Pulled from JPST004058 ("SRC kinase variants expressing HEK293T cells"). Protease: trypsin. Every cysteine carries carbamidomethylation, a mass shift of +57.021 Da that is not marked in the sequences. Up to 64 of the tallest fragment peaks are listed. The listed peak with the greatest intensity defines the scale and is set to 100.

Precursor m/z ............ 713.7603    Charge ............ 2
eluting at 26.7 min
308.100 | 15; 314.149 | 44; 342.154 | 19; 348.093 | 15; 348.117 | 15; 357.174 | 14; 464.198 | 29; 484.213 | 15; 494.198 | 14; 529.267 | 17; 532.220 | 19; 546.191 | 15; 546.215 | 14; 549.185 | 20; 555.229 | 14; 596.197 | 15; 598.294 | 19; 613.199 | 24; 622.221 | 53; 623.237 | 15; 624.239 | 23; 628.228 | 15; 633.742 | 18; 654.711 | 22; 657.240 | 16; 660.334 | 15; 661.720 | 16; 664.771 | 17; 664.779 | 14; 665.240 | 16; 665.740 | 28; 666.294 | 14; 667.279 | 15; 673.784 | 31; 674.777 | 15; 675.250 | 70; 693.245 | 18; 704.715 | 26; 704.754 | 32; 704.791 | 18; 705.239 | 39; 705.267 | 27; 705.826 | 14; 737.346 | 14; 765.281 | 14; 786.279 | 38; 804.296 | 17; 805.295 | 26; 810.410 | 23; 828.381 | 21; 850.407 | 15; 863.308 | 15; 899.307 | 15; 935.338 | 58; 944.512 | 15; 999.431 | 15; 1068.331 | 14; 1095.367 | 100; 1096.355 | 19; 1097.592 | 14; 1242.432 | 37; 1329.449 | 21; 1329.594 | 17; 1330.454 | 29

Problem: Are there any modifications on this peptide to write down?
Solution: Yes, this peptide has phosphorylation on Y8.

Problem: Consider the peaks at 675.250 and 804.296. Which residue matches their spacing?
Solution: The gap equals 129.046 and corresponds to glutamate (E), which has a residue mass of 129.043.

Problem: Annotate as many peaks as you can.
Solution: y7 = 1095.37, y4 = 675.25, y6 = 935.34, b3-H2O = 314.15, p-NH3++ = 705.24, y5-H2O = 786.28, y8 = 1242.43, p-H2O++ = 704.75, y9 isotope = 1330.45, y8-NH3++ = 613.20, y9 = 1329.45, p-H3PO4++ = 664.77, y5 = 804.30, y9++ = 665.24, y4-H2O = 657.24, b7-H2O = 863.31, b5 = 623.24, y3 = 546.22

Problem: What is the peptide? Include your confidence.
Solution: PSFCMEEY(ph)QR
How sure: 0.99
Competing matches: none

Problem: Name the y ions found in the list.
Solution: y3, y4, y5, y6, y7, y8 and y9.

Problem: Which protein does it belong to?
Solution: Sex comb on midleg-like protein 1 (SCML1, Q9UN30), residues 157 to 166.